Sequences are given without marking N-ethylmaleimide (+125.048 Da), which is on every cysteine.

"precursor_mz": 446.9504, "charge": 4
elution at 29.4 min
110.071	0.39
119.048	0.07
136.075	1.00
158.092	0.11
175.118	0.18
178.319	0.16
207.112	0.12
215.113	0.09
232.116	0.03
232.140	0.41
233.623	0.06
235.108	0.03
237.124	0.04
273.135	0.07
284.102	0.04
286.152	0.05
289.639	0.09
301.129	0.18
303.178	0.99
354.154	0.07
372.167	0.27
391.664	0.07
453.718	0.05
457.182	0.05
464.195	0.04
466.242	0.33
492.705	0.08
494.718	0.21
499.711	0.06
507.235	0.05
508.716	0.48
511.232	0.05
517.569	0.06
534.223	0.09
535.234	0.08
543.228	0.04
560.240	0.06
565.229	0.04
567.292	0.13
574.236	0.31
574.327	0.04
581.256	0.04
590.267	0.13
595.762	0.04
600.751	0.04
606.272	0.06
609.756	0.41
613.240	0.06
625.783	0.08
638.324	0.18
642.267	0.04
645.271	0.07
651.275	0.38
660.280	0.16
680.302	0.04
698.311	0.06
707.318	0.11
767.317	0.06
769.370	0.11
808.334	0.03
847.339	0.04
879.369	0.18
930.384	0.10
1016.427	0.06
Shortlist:
* AYHYAGTDHMATYAGR - 99%
Mods: none | Intensity explained: 83% | Measured neutral mass: 1783.772 Da
Peak annotations: 110.071 -> H immonium | 136.075 -> Y immonium | 158.092 -> y1-NH3 | 175.118 -> y1 | 207.112 -> a2 | 215.113 -> y2-NH3 | 232.140 -> y2 | 233.623 -> y4 2+ | 235.108 -> b2 | 273.135 -> YH-CO internal | 286.152 -> y3-NH3 | 301.129 -> YH internal | 303.178 -> y3 | 354.154 -> b3-H2O | 372.167 -> b3 | 453.718 -> y8 2+ | 464.195 -> YHY internal | 466.242 -> y4 | 499.711 -> b9-H2O 2+ | 507.235 -> a4 | 508.716 -> b9 2+ | 511.232 -> y9 2+ | 517.569 -> y14 3+ | 535.234 -> b4 | 565.229 -> b10-H2O 2+ | 567.292 -> y5 | 574.236 -> b10 2+ | 581.256 -> y11-H2O 2+ | 590.267 -> y11 2+ | 600.751 -> b11-H2O 2+ | 606.272 -> b5 | 609.756 -> b11 2+ | 625.783 -> y12 2+ | 638.324 -> y6 | 651.275 -> b12-H2O 2+ | 660.280 -> b12 2+ | 698.311 -> y13-H2O 2+ | 707.318 -> y13 2+ | 769.370 -> y7 | 879.369 -> b8 | 1016.427 -> b9

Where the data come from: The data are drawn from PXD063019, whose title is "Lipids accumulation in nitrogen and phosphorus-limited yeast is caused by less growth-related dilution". Species in the dataset: Yarrowia lipolytica and Rhodotorula toruloides. Digestion: trypsin. The technique used to fragment the peptides was HCD.